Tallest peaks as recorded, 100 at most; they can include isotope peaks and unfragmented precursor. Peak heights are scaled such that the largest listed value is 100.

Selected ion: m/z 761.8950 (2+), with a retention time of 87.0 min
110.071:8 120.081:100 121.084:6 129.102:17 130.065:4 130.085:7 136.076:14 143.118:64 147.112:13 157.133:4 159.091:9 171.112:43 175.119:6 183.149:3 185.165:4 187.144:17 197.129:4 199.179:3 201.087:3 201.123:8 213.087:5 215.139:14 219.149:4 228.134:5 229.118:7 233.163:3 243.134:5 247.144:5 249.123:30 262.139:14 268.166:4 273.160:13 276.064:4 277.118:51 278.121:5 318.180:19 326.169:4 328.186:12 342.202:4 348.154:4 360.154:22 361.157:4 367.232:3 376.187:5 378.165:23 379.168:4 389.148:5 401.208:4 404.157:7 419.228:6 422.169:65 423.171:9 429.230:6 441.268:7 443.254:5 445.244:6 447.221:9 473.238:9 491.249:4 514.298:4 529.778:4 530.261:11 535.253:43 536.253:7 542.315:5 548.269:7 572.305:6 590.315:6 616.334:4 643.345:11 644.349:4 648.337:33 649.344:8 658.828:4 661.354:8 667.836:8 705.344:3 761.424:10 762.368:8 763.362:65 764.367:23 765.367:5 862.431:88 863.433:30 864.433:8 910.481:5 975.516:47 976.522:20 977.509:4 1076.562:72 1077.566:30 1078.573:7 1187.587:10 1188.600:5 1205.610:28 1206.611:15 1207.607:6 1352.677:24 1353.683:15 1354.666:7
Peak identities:
147.11 y1 +K
262.14 y2 +D
422.17 y3 +C[Carbamidomethyl]
535.25 y4 +I
648.34 y5 +I
862.43 y7 +VD
975.52 y8 +L
1076.56 y9 +T
1205.61 y10 +E
1352.68 y11 +F
171.11 b2 +AV
318.18 b3 +F
447.22 b4 +E
548.27 b5 +T
661.35 b6 +L
129.10 y1-H2O
130.09 y1-NH3
404.16 y3-H2O
529.78 y9-H2O++
1187.59 y10-H2O
667.84 y11-H2O++
530.26 b5-H2O
643.35 b6-H2O
143.12 a2
419.23 a4
187.14 internal TL-CO
197.13 internal TL-H2O
201.12 internal DI-CO
215.14 internal TL
219.15 internal VF-CO
229.12 internal DI
247.14 internal VF
249.12 internal FE-CO
276.06 internal C[Carbamidomethyl]D
277.12 internal FE
328.19 internal LVD
342.20 internal DII
360.15 internal FET-H2O
376.19 internal VFE
378.17 internal FET
389.15 internal IC[Carbamidomethyl]D
429.23 internal TLVD
441.27 internal LVDI
491.25 internal FETL
120.08 imm(F)
121.08 imm(F) iso1
278.12 internal FE iso1
361.16 internal FET-H2O iso1
379.17 internal FET iso1
423.17 y3 iso1
536.25 y4 iso1
644.35 b6-H2O iso1
649.34 y5 iso1
863.43 y7 iso1
864.43 y7 iso2
976.52 y8 iso1
1077.57 y9 iso1
1078.57 y9 iso2
1188.60 y10-H2O iso1
1206.61 y10 iso1
1207.61 y10 iso2
1353.68 y11 iso1
Sequence: AVFETLVDIIC[Carbamidomethyl]DK (confidence 99%)
Mods: carbamidomethylation on C11
Molecular formula: C68H111N15O22S
Precursor mass error: +0.4 ppm
Explained intensity: 80%
Order not shown by the fragments: A1-V2, V7-D8

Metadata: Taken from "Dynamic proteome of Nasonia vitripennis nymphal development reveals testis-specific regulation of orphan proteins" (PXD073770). The analysed material came from Nasonia vitripennis. Tissues crushed in liquid nitrogen, lysed in PBS with 0.1% SDS and protease inhibitors; 15 µg short-run SDS-PAGE, single band in-gel reduced, alkylated, trypsin-digested; label-free nanoLC-MS/MS on Q Exactive HF. Proteins were subjected to digestion with trypsin. Measurements were performed with Q Exactive HF as the instrument.